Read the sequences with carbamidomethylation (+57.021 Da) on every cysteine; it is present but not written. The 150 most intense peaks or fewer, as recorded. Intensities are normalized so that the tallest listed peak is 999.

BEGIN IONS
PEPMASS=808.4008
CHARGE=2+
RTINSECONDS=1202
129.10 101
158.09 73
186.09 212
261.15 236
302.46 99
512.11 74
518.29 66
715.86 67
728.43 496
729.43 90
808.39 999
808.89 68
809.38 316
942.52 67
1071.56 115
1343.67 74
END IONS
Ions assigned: 261.15 y2 +NK; 518.29 y4 +KE; 728.43 y6 +PI; 942.52 y8 +DV; 1071.56 y9 +E; 1343.67 y12 +NSA; 715.86 y13^2 +S; 186.09 b2 +NA; 129.10 y1-H2O; 158.09 a2; 729.43 y6 isotope
Peptide: NASNSAEDVPIKENK, very strong
PTMs: none | Precursor mass error: +1.3 ppm | Matched intensity: 51% | Backbone bonds with an ion: 7 of 14 | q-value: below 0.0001 | Protein match: NADH dehydrogenase [ubiquinone] iron-sulfur protein 3, mitochondrial (100121574, A0A7M6UP25) | Position in protein: 250-264 | Precursor neutral mass: 1614.787 Da | Order not fixed by the main ion series: N1-A2, N4-A6, D8-V9, P10-I11, K12-E13, N14-K15

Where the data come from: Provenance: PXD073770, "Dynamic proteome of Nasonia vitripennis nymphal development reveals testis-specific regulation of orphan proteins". The sample analysed here came from Nasonia vitripennis. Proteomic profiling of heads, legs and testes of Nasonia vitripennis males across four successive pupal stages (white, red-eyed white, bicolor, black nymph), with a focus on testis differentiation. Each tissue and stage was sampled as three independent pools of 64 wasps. The peptides result from digestion with trypsin. Instrument | Q Exactive HF.